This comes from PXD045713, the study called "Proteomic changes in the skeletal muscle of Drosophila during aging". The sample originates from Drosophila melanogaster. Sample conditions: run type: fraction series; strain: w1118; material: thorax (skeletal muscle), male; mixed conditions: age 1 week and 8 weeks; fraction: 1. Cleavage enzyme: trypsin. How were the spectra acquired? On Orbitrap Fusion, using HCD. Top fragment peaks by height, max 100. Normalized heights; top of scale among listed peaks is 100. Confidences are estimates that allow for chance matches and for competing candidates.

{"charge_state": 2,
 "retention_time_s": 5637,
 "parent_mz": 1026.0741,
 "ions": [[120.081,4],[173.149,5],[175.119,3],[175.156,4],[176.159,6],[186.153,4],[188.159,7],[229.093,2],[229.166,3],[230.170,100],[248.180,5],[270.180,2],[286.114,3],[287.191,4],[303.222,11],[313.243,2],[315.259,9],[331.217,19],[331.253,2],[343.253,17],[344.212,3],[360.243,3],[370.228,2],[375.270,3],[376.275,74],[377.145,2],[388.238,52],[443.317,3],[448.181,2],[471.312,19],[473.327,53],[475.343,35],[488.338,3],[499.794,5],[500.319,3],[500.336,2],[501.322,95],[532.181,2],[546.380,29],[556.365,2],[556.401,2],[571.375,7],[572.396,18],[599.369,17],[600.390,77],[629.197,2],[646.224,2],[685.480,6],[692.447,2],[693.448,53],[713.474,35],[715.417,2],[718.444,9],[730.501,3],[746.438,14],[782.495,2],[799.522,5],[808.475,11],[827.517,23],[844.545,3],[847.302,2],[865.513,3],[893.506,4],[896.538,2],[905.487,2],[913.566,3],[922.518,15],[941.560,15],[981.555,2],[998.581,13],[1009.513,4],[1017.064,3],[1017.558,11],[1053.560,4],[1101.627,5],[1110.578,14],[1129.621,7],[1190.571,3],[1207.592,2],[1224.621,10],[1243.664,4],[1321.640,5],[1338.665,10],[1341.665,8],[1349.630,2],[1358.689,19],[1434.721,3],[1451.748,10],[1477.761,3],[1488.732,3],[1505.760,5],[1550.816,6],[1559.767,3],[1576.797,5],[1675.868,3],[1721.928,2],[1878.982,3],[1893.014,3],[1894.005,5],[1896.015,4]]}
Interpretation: (+229.16)-TGIVLNNGMNDFAVK(+229.16), 0.99
Calculated mass: 2050.1287 Da | Mass error: +2.4 ppm | Backbone bonds with an ion: 14 of 14 | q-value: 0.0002 | Observed mass: 2050.134 Da
Fragment matches:
120.081	imm F
229.093	internal NN
230.170	tag ion
270.180	internal GIV
286.114	internal NNG
303.222	a1
331.217	b1
360.243	a2
370.228	b2-H2O
376.275	y1
377.145	internal NDF
388.238	b2
448.181	internal NDFA
473.327	a3
475.343	y2
501.322	b3
546.380	y3
572.396	a4
600.390	b4
685.480	a5
693.448	y4
713.474	b5
799.522	a6
808.475	y5
827.517	b6
905.487	y6-NH3
913.566	a7
922.518	y6
941.560	b7
981.555	b8-NH3
998.581	b8
1017.064	p-H2O 2+
1017.558	p-NH3 2+
1053.560	y7
1101.627	a9
1110.578	y8
1129.621	b9
1207.592	y9-NH3
1224.621	y9
1243.664	b10
1321.640	y10-NH3
1338.665	y10
1341.665	b11-NH3
1358.689	b11
1434.721	y11-NH3
1451.748	y11
1477.761	a12
1488.732	b12-NH3
1505.760	b12
1550.816	y12
1559.767	b13-NH3
1576.797	b13
1675.868	b14